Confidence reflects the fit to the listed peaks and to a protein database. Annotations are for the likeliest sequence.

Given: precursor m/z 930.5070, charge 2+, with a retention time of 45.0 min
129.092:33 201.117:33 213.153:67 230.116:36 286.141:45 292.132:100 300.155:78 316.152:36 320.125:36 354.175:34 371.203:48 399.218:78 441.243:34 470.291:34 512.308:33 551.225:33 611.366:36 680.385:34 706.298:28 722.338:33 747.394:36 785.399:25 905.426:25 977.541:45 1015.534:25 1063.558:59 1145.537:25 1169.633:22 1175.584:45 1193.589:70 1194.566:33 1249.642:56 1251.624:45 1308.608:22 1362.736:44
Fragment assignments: 441.243 [y3 +FFK] | 1063.558 [y10] | 1362.736 [y13 +GEL] | 300.155 [b3 +(ac)-GTV] | 399.218 [b4 +V]
Possible sequences:
#1 (ac)-GTVVVGELPAGGPRSFFK | 90%
Explained intensity: 20%
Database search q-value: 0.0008
Protein's organism: Helicobacter pylori

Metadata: The sample: organism: Helicobacter pylori. Enzyme: trypsin.